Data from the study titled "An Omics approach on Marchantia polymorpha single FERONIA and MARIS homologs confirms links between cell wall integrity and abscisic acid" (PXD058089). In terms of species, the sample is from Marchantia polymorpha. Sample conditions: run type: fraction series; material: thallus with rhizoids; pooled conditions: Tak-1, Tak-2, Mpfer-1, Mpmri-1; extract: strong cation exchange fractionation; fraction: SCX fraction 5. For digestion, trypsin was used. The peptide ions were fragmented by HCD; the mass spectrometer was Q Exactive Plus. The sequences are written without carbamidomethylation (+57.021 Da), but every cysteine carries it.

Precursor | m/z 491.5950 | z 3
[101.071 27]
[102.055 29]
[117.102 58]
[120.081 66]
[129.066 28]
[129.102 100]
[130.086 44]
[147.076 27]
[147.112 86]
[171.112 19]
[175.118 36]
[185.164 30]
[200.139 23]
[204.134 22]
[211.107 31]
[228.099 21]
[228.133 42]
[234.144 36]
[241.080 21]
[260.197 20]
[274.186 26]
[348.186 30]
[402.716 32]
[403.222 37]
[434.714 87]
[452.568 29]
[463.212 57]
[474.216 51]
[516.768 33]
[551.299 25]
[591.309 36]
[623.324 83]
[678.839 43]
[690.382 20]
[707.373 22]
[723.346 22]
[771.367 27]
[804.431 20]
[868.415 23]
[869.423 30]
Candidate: VQGGVNDLVKN(deam)GSGK, probability 99%
Molecular formula: C61H105N19O23; Share of listed intensity explained: 45%; Bond coverage: 8 of 14; Precursor neutral mass: 1471.763 Da; Residues whose order the peaks leave open: V1-Q2, G3-V5, N6-L8, G12-S13
Peak annotations: immonium Q 101.071, y1-H2O 129.102, y1-NH3 130.086, y1 147.112, a2 200.139, y2 204.134, b2-NH3 211.107, b2 228.133, y4 348.186, y5 463.212, y10 2+ 516.768, y6 591.309, y13 2+ 623.324, y14-NH3 2+ 678.839, y7 690.382